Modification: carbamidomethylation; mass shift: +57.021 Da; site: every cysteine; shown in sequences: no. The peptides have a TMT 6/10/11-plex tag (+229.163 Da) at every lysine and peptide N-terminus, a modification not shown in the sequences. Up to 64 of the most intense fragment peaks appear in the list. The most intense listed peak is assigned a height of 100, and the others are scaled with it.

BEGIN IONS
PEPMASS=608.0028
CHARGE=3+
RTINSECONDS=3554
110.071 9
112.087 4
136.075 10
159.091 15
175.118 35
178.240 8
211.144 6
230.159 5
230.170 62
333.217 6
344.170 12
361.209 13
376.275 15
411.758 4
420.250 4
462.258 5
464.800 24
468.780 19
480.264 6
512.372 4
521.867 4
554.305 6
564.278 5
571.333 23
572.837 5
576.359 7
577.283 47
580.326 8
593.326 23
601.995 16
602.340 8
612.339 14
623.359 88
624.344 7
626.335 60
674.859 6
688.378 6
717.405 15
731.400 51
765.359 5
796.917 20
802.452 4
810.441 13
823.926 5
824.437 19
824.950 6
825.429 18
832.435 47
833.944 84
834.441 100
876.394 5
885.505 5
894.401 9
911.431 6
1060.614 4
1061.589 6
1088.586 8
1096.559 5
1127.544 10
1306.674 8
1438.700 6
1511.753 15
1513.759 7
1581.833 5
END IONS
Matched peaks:
  623.359 y8++
  230.170 intact tag
  626.335 b7++
  731.400 b9++
  577.283 b3
  175.118 y1
  464.800 y5++
  571.333 y4
  824.437 b10++
  601.995 parent-H2O+++
  159.091 W immonium
  361.209 b1
  344.170 y2-NH3
  894.401 b6
  674.859 b8++
  211.144 int(PL)
  554.305 y4-NH3
  333.217 a1
  462.258 b2
  876.394 b6-H2O
  572.837 y7++
  765.359 b5
  112.087 R-NH3 immonium
Peptide call: MTDTSEKPLWR
Reliability: 0.99
Modifications: only the fixed ones
Molecular formula: C75[13C]8H134N18[15N]2O23S
Theoretical neutral mass: 1820.9860 Da
Matched intensity: 48%
Cleavages seen: 10 of 10
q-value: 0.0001

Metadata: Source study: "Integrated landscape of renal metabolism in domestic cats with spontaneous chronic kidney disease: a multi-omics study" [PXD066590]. Origin (species): Felis catus. Proteolysis was carried out with trypsin. The instrument was Orbitrap Fusion Lumos.